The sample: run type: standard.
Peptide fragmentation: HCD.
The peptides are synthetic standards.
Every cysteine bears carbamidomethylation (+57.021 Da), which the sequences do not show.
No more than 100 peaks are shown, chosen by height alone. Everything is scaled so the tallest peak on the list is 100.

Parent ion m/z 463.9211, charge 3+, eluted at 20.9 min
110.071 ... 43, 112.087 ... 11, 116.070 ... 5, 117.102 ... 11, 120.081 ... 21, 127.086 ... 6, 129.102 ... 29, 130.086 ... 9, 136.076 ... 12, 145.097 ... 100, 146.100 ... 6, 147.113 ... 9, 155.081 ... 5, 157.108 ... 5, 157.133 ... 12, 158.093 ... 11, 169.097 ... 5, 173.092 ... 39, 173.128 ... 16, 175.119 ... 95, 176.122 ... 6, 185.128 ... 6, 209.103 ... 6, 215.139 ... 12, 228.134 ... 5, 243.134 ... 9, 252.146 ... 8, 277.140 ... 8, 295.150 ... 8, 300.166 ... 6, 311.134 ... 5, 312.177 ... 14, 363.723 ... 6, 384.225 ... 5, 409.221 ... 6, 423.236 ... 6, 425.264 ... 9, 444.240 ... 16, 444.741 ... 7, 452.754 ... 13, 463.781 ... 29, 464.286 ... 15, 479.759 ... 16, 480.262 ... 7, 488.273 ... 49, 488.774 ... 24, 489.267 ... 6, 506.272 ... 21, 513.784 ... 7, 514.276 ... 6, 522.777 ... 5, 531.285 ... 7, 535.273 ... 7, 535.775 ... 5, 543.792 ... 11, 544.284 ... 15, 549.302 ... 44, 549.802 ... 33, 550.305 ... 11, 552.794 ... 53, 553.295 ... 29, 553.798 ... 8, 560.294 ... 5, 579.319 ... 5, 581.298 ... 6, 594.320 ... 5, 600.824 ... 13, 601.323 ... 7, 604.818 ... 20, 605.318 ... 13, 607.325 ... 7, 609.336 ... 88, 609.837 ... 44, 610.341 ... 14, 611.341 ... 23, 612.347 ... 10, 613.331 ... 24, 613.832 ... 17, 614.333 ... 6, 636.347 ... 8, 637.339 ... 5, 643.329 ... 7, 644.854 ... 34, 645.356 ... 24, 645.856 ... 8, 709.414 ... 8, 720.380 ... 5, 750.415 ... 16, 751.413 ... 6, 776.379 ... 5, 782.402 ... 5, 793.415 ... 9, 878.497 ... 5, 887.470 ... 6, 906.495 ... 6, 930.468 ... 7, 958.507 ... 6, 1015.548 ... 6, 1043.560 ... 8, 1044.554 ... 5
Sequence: TALEAHRWIHR
Confidence: 99%
Precursor error: -0.8 ppm
Share of listed intensity explained: 64%
Bonds covered: 10 of 10
Interpreted peaks: [(145.097, "a2"), (175.119, "y1"), (609.336, "y9 2+"), (552.794, "y8 2+"), (488.273, "y7 2+"), (609.837, "y9 2+ iso1"), (110.071, "Imm-H"), (173.092, "b2"), (644.854, "y10 2+"), (553.295, "y8 2+ iso1"), (645.356, "y10 2+ iso1"), (488.774, "y7 2+ iso1"), (611.341, "y4"), (444.240, "y6-NH3 2+"), (750.415, "y5-NH3"), (479.759, "y7-NH3 2+"), (544.284, "y8-NH3 2+"), (312.177, "y2"), (610.341, "y9 2+ iso2"), (452.754, "y6 2+"), (600.824, "y9-NH3 2+"), (157.133, "int(AL-CO)"), (215.139, "int(LE-CO)"), (543.792, "y8-H2O 2+"), (112.087, "Imm-R-NH3"), (158.093, "y1-NH3"), (612.347, "y4 iso1"), (243.134, "int(LE)"), (425.264, "y3"), (295.150, "y2-NH3"), (553.798, "y8 2+ iso2"), (636.347, "y10-NH3 2+"), (645.856, "y10 2+ iso2"), (480.262, "y7-NH3 2+ iso1"), (601.323, "y9-NH3 2+ iso1"), (444.741, "y6-NH3 2+ iso1"), (531.285, "b9-NH3 2+"), (176.122, "y1 iso1"), (887.470, "y6-NH3"), (185.128, "int(AL)"), (209.103, "int(AH)"), (958.507, "y7-NH3"), (146.100, "a2 iso1"), (751.413, "y5-NH3 iso1"), (384.225, "y5 2+"), (594.320, "y4-NH3"), (157.108, "y1-H2O"), (155.081, "b2-H2O")]